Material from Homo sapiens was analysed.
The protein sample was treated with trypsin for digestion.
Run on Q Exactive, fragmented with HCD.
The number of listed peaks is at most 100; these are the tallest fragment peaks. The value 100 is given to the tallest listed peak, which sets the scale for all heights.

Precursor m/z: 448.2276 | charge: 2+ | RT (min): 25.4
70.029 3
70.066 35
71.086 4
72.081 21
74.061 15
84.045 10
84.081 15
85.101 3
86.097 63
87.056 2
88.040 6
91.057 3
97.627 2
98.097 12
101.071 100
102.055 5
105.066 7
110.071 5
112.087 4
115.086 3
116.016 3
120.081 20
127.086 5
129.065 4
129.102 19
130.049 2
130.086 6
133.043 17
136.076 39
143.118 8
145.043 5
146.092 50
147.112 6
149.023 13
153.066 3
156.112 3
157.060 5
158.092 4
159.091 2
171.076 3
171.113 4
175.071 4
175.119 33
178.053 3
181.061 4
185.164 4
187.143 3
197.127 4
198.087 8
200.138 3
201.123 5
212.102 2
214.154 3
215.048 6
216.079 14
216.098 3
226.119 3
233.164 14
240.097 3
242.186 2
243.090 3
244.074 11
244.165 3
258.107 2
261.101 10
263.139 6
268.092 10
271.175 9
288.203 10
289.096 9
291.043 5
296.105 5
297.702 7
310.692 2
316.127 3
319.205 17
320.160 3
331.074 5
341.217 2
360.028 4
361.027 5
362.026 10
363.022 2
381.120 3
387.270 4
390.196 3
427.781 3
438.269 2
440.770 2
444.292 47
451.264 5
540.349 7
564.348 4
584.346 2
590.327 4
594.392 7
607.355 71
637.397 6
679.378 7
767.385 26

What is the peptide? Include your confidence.
1. (cam)-AC(cam)YGVLR, high

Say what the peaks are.
y1 175.119 | y2 288.203 | y3 387.270 | y4 444.292 | y5 607.355 | y6 767.385 | b1 129.065 | b2 289.096 | y1-NH3 158.092 | y2-NH3 271.175 | y5-NH3 590.327 | a1 101.071 | a2 261.101 | internal-YGV 320.160 | internal-C(cam)YG 381.120 | imm V 72.081 | imm L/I 86.097 | imm R-NH3 112.087 | imm C(cam) 133.043 | imm Y 136.076

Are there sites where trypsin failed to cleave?
None.

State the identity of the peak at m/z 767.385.
m/z 767.385: y6, the last 6 residues (CYGVLR), charge 1+.

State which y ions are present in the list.
y1, y2, y3, y4, y5 and y6.